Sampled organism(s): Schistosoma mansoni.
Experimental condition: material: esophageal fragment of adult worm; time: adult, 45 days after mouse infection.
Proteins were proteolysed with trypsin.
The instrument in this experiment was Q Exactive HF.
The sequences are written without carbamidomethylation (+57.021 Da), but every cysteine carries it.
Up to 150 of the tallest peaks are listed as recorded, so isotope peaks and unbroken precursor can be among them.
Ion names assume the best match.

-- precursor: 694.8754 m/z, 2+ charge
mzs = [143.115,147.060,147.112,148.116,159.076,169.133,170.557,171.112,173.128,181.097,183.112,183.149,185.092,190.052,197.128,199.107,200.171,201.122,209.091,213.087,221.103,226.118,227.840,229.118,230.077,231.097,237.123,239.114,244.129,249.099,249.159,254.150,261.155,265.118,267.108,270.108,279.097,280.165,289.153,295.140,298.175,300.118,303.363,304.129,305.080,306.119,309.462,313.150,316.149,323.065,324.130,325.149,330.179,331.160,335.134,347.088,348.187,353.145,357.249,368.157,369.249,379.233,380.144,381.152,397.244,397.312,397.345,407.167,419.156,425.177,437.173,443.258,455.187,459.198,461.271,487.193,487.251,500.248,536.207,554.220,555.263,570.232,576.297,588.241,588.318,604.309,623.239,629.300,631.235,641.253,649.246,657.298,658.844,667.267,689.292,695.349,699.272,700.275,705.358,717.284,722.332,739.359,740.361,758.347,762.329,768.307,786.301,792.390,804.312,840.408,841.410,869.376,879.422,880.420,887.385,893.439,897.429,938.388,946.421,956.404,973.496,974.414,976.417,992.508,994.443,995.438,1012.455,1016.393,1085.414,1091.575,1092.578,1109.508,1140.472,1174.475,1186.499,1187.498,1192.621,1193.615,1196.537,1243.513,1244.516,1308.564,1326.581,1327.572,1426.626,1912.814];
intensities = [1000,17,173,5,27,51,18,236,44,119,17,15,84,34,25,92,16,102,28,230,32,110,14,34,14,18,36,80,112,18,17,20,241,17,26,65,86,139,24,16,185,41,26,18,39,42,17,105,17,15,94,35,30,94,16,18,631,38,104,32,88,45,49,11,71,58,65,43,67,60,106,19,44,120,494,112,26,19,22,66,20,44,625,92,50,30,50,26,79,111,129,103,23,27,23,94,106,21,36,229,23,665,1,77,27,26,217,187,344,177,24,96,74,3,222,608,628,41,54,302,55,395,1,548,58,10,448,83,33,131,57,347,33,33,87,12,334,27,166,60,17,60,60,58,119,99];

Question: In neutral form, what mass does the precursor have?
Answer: 1387.736 Da, where the mass equals 2 times (m/z − 1.00728).

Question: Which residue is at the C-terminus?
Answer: The residue is lysine (K).

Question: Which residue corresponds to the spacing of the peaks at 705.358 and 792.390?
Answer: The gap equals 87.032 and corresponds to serine (S), which has a residue mass of 87.032.

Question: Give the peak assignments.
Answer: y8 893.44 | y9 992.51 | y11 1192.62 | y7 792.39 | b3 298.18 | y1 147.11 | b3-H2O 280.17 | y10 1091.58 | y3 357.25 | a4 369.25 | b4 397.24 | y10 M+1 1092.58 | a2 169.13 | b4-H2O 379.23 | y6 705.36 | y5 604.31 | y11 M+1 1193.62 | b2 197.13 | y4-NH3 500.25 | y1 M+1 148.12

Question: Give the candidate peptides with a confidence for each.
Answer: VPTVVTSTSCPIK (confidence 99%)
Probably mixed in: GLYGEHTESPDGTYDISNK, 3+, precursor 694.98. Ions: b2 171.11 | y2 261.16 | y3 348.19 | y4 461.27 | y5 576.30 | b6 657.30 | y6 739.36 | b7 758.35 | y7 840.41 | b8 887.39 | y8 897.43 | b9 974.41 | y9 1012.46 | y10 1109.51 | b11 1186.50 | y11 1196.54 | b12 1243.51 | y13 1426.63 | y17 1912.81